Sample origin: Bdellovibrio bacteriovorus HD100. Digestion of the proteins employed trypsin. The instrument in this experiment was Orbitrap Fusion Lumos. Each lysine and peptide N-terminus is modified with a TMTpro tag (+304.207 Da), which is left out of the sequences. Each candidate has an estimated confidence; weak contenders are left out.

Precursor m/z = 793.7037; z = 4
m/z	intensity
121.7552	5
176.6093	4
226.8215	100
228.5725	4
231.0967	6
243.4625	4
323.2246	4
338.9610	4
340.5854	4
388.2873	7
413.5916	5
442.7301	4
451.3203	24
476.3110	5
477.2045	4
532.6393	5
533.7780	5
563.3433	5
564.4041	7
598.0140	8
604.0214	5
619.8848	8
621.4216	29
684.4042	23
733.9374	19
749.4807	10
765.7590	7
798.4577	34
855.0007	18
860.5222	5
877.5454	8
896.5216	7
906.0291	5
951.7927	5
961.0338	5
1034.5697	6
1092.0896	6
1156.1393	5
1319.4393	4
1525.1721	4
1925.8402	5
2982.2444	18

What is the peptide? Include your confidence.
VKDSSLEVELTEENIQQGLK (99%)

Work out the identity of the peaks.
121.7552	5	?
176.6093	4	?
226.8215	100	?
228.5725	4	?
231.0967	6	int TE
243.4625	4	?
323.2246	4	?
338.9610	4	?
340.5854	4	?
388.2873	7	?
413.5916	5	?
442.7301	4	?
451.3203	24	y1
476.3110	5	b3(2+)
477.2045	4	?
532.6393	5	?
533.7780	5	?
563.3433	5	b5(2+)
564.4041	7	y2
598.0140	8	?
604.0214	5	?
619.8848	8	b6(2+)
621.4216	29	y3
684.4042	23	b7(2+)
733.9374	19	b8(2+)
749.4807	10	y4
765.7590	7	?
798.4577	34	b9(2+)
855.0007	18	b10(2+)
860.5222	5	y5-NH3
877.5454	8	y5
896.5216	7	b11-H2O(2+)
906.0291	5	?
951.7927	5	?
961.0338	5	b12-H2O(2+)
1034.5697	6	b13(2+)
1092.0896	6	?
1156.1393	5	?
1319.4393	4	?
1525.1721	4	?
1925.8402	5	?
2982.2444	18	?

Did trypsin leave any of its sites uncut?
1, C-terminal to K2.

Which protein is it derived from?
Putative collagenase (Bd0923, Q6MPD3), residues 306 to 325.

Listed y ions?
y1, y2, y3, y4 and y5.

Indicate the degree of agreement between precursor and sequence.
Against the calculated m/z of 793.7037, the error is 0.0 ppm.